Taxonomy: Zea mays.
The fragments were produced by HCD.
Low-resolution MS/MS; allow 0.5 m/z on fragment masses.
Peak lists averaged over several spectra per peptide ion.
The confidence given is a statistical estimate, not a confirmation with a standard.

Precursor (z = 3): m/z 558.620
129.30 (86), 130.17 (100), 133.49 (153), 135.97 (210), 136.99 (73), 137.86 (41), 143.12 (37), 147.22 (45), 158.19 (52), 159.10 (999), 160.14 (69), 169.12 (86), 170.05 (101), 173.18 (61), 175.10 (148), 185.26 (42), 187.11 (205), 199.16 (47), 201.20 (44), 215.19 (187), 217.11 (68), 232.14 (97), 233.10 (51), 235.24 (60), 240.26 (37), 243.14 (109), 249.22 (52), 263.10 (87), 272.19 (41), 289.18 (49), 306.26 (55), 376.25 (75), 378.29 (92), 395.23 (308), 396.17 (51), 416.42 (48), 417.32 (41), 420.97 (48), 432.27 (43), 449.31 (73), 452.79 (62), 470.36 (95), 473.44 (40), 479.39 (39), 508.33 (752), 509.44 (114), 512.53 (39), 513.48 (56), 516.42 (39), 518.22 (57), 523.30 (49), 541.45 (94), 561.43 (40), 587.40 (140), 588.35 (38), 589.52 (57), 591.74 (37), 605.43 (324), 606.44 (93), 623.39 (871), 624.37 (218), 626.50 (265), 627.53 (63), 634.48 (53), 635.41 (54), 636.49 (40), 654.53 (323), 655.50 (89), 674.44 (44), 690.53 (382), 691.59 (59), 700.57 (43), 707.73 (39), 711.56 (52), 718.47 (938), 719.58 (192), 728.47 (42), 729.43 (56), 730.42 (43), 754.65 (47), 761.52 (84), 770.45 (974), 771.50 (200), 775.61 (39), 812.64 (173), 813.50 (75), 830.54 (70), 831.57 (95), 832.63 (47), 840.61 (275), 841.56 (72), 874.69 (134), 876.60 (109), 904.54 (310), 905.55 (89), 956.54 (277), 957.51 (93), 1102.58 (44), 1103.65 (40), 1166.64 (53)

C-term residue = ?
Arginine, i.e. R.

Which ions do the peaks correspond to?
mz,ion
159.10,immonium W
770.45,y6
718.47,b6
623.39,y5
508.33,y4
605.43,b5
904.54,b7
395.23,y3
956.54,y7
624.37,y5 isotope
771.50,y6 isotope
719.58,b6 isotope
215.19,y2-NH3
175.10,y1
587.40,b5-H2O
509.44,y4 isotope
232.14,y2
606.44,b5 isotope
957.51,y7 isotope
378.29,y3-NH3
905.55,b7 isotope
452.79,b7 2+
1166.64,b9
158.19,y1-NH3
396.17,y3 isotope

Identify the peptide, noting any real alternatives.
RM[Oxidation]LTSLWFDLYGR
Est. probability: 0.99

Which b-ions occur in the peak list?
b5, b6, b7 and b9.